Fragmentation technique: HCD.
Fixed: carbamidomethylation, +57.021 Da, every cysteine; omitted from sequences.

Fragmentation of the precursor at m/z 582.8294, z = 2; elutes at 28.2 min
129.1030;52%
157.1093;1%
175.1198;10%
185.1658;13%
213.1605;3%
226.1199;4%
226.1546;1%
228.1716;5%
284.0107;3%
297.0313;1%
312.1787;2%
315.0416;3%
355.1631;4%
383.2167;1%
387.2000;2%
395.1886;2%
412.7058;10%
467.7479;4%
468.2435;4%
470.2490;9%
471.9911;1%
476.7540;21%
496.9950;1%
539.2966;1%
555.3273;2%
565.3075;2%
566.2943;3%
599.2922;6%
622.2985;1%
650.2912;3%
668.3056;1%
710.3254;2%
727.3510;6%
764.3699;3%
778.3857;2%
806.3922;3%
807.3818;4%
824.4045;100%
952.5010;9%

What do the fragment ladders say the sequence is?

At charge 2+, a precursor m/z of 582.8294 gives a neutral mass of 1163.644 Da.

For the y series, read from the C-terminus and start from water plus a proton (19.018):
y1 175.1198: +156.1020 = R
y2 312.1787: +137.0589 = H
y3 383.2167: +71.0380 = A
y4 470.2490: +87.0323 = S
y5 599.2922: +129.0432 = E
y6 727.3510: +128.0588 = Q
y7 824.4045: +97.0535 = P
y8 952.5010: +128.0965 = K
Delta mass, final y ion to intact peptide (MH+): 212.15 = a gap that fits L/I + V (order open)

These steps get as far as [212.15]KPQESAHR, leaving the gaps open.

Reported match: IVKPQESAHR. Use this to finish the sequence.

212.15 = IV (calculated 212.152)
Its calculated mass is 1163.641 Da, and the precursor gives 1163.644.

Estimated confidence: 99%
Fragment matches: y1 (175.1198) | y2 (312.1787) | y3 (383.2167) | y4 (470.2490) | y5 (599.2922) | y6 (727.3510) | y7 (824.4045) | y7 2+ (412.7058) | y8 (952.5010) | y8 2+ (476.7540) | b2 (213.1605) | y1-H2O (157.1093) | y6-NH3 (710.3254) | y7-H2O (806.3922) | y7-NH3 (807.3818) | y8-H2O 2+ (467.7479) | y8-NH3 2+ (468.2435) | a2 (185.1658) | internal-PQ (226.1199) | internal-KP (226.1546) | internal-VK (228.1716) | internal-PQE (355.1631) | internal-PQESAH (650.2912)